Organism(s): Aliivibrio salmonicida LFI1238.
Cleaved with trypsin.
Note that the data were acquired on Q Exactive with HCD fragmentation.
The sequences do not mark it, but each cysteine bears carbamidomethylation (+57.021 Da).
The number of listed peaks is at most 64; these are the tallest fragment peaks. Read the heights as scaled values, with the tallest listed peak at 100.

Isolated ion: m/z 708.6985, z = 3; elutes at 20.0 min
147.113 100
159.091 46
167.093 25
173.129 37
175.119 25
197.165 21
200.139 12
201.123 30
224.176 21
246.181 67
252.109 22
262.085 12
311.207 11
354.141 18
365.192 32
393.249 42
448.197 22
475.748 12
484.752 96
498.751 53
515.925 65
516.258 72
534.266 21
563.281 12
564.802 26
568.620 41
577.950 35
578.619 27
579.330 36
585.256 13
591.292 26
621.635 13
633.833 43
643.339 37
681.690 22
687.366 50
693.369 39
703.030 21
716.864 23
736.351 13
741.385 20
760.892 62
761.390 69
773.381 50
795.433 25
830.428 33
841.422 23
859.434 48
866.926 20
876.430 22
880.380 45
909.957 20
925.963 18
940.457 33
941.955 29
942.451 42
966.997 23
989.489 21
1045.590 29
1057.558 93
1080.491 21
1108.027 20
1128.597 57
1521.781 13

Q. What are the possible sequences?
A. {"KLNM[Oxidation]TPTGHAGGIHNWFVK": "confident, 99%"}

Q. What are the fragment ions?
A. 147.113 y1, 159.091 Imm-W, 224.176 b2-H2O, 246.181 y2, 252.109 internal-HN, 262.085 internal-NM[Oxidation], 365.192 internal-IHN, 393.249 y3, 448.197 internal-NWF, 498.751 b9(2+), 534.266 b10(2+), 564.802 y10(2+), 579.330 y4, 585.256 internal-HNWF, 591.292 b12(2+), 687.366 prec-CH4SO(3+), 693.369 y5, 703.030 prec-NH3(3+), 760.892 y14(2+), 761.390 y14(2+) 13C, 773.381 b15(2+), 795.433 b8-CH4SO, 830.428 y6, 841.422 b8-H2O, 859.434 b8, 909.957 y17-CH4SO(2+), 941.955 y17(2+), 942.451 y17(2+) 13C, 989.489 b18(2+), 1057.558 y9, 1128.597 y10

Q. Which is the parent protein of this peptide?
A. Protein PmbA (Protein TldE) (pmbA, B6EM96), residues 333 to 351.

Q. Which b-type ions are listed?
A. b8, b9, b10, b12, b15 and b18.

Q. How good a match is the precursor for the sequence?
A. Theory gives m/z 708.6984; the error is then +0.1 ppm.

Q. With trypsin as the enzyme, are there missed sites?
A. missed=1; after K1.